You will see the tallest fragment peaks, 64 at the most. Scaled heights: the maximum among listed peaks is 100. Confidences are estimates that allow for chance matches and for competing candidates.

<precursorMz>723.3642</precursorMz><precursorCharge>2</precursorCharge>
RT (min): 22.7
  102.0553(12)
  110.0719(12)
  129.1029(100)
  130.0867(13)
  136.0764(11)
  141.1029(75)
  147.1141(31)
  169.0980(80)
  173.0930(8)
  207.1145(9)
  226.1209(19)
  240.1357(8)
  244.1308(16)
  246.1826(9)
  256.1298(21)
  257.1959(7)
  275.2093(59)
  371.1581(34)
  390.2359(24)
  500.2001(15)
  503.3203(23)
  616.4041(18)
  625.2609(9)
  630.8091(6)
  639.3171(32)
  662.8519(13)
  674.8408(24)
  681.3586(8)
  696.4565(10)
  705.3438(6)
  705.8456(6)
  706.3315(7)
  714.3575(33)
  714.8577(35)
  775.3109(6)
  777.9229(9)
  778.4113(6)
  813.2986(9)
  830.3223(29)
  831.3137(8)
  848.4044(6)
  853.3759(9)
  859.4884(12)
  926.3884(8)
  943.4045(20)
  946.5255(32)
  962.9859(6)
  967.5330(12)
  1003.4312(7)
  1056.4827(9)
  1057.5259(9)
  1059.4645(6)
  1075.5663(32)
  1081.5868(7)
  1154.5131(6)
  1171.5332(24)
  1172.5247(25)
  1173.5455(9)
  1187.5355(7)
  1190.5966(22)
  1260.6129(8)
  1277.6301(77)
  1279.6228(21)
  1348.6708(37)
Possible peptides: {"PASDESNEILDKK": "secure"}
Formula: C60H100N16O25; Theoretical neutral mass: 1444.7046 Da; Error: +6.4 ppm; Intensity explained: 75%; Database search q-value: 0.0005; Source protein: Ferredoxin (DEACI_1613, A0A8S0X4P3); Residues: 243-255; Protein's organism: Acididesulfobacillus acetoxydans; Stretches of unproven order: N7-E8
Ion assignments:
  102.0553(12) imm. E
  110.0719(12) ?
  129.1029(100) y1-H2O
  130.0867(13) y1-NH3
  136.0764(11) ?
  141.1029(75) a2
  147.1141(31) y1
  169.0980(80) b2
  173.0930(8) ?
  207.1145(9) ?
  226.1209(19) ?
  240.1357(8) ?
  244.1308(16) int DK
  246.1826(9) ?
  256.1298(21) b3
  257.1959(7) ?
  275.2093(59) y2
  371.1581(34) b4
  390.2359(24) y3
  500.2001(15) b5
  503.3203(23) y4
  616.4041(18) y5
  625.2609(9) ?
  630.8091(6) y11-NH3++
  639.3171(32) y11++
  662.8519(13) ?
  674.8408(24) y12++
  681.3586(8) ?
  696.4565(10) ?
  705.3438(6) ?
  705.8456(6) ?
  706.3315(7) ?
  714.3575(33) precursor-H2O++
  714.8577(35) precursor-NH3++
  775.3109(6) ?
  777.9229(9) ?
  778.4113(6) ?
  813.2986(9) b8-NH3
  830.3223(29) b8
  831.3137(8) ?
  848.4044(6) ?
  853.3759(9) ?
  859.4884(12) y7
  926.3884(8) b9-NH3
  943.4045(20) b9
  946.5255(32) y8
  962.9859(6) ?
  967.5330(12) ?
  1003.4312(7) ?
  1056.4827(9) b10
  1057.5259(9) ?
  1059.4645(6) ?
  1075.5663(32) y9
  1081.5868(7) ?
  1154.5131(6) ?
  1171.5332(24) ?
  1172.5247(25) ?
  1173.5455(9) ?
  1187.5355(7) ?
  1190.5966(22) y10
  1260.6129(8) y11-NH3
  1277.6301(77) y11
  1279.6228(21) ?
  1348.6708(37) y12

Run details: The sample derives from Acididesulfobacillus acetoxydans. Conditions of this sample: strain: DSM 29876; material: cells; medium: anoxic basal medium with glycerol and yeast extract; time: mid-exponential phase; treatment: sulfate as electron acceptor (20 mM sulfate). Digestion was done with trypsin. How were the spectra acquired? On Orbitrap Exploris 480, using HCD.